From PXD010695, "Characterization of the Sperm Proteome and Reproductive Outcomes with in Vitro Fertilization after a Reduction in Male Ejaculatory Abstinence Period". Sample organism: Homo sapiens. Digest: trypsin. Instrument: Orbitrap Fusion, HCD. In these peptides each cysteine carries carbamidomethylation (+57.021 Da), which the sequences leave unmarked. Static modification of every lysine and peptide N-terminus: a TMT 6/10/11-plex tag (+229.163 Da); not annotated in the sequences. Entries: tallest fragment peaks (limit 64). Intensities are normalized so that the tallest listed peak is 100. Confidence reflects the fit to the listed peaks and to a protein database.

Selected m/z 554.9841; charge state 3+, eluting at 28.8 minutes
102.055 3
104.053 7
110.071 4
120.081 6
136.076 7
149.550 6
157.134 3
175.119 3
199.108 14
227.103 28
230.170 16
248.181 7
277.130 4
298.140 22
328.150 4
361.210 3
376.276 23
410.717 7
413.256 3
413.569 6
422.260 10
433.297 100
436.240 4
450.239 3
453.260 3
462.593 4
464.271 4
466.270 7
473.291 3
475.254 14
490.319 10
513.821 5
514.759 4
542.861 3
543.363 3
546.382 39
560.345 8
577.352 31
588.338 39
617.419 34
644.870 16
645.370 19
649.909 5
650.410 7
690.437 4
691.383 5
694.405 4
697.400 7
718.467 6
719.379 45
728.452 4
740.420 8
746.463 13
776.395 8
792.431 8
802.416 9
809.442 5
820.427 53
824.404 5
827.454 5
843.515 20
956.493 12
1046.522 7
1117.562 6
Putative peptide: MNLMTPEALGK (prob. 0.99)
Modified residues: only the fixed ones
Chemical formula: C67[13C]8H129N15[15N]2O20S2
Theoretical neutral mass: 1661.9250 Da
Mass error: +3.3 ppm
Share of listed intensity explained: 69%
Bond coverage: 10 of 10
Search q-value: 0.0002
From protein: Exocyst complex component 8 (EXOC8, Q8IYI6)
Protein positions: 578-588
Protein's organism: Homo sapiens
Measured neutral mass: 1661.930 Da
Order taken from the database: none
Peak assignments:
376.276  y1
433.297  y2
546.382  y3
617.419  y4
746.463  y5
843.515  y6
422.260  y6 2+
361.210  b1
475.254  b2
588.338  b3
719.379  b4
820.427  b5
1046.522  b7
1117.562  b8
728.452  y5-H2O
413.256  y6-H2O 2+
464.271  y7-NH3 2+
802.416  b5-H2O
560.345  a3
691.383  a4
792.431  a5
199.108  int(TP)
227.103  int(PE)
298.140  int(PEA)
328.150  int(TPE)
102.055  immonium E
104.053  immonium M
230.170  cleaved tag